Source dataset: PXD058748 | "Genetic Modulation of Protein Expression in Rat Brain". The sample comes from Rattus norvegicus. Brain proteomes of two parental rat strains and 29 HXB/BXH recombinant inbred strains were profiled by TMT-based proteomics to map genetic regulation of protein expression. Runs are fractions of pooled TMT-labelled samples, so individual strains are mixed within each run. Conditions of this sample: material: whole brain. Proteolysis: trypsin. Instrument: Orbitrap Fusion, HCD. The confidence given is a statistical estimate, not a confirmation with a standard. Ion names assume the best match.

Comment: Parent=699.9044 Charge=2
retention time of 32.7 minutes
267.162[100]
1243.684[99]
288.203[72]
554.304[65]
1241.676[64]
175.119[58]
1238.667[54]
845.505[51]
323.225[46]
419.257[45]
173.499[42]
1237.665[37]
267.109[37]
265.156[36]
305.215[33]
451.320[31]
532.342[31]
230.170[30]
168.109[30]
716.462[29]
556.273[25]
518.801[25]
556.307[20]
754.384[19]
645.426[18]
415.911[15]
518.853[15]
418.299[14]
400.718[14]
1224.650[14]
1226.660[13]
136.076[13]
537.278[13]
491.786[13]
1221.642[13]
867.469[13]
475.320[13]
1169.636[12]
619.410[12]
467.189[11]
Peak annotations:
175.119 y1
288.203 y2
554.304 y4
754.384 y6
867.469 y7
419.257 b1
532.342 b2
645.426 b3
716.462 b4
845.505 b5
491.786 b6 2+
556.307 b7 2+
537.278 y4-NH3
467.189 int(AEHE)
305.215 intact tag
Proposed peptide: (tmtpro)-NIIAEHEIR (firm)
Modified residues: a TMTpro tag on the N-terminus
Calculated mass: 1397.7952 Da
Precursor error: -0.6 ppm
Order not fixed by the main ion series: none